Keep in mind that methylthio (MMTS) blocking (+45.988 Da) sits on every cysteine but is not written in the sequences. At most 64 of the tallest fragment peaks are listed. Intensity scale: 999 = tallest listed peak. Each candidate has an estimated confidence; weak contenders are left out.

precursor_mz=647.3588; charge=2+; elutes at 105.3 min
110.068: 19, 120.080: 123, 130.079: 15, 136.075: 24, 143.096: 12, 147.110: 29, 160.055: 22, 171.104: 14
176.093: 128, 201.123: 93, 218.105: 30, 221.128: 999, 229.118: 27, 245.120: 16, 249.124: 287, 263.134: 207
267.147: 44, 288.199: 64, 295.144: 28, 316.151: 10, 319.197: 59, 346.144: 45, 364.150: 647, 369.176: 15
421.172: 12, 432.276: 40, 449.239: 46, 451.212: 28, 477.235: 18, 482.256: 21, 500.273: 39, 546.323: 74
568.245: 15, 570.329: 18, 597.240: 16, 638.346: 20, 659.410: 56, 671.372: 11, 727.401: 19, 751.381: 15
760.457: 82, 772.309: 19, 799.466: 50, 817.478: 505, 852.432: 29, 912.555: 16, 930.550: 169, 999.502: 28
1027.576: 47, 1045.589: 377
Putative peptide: TFDLGTLNLATK [possible] or TFDIGTINLATK [possible]
Leucine and isoleucine cannot be told apart here.
Observed mass: 1292.703 Da
Ion assignments (first sequence):
147.110: y1
319.197: y3
432.276: y4
546.323: y5
659.410: y6
760.457: y7
817.478: y8
930.550: y9
1045.589: y10
249.124: b2
364.150: b3
477.235: b4
799.466: y8-H2O
912.555: y9-H2O
1027.576: y10-H2O
346.144: b3-H2O
221.128: a2
449.239: a4
638.346: precursor-H2O++
201.123: DL-CO internal
229.118: DL internal
120.080: imm. F

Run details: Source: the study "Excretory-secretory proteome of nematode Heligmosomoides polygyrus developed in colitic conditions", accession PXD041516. The sample is from Heligmosomoides polygyrus bakeri. Recorded for this sample: material: excretory-secretory products; time: L4 stage (6 days post infection). Protein digestion was performed with trypsin. The measurements were made on LTQ Orbitrap Elite.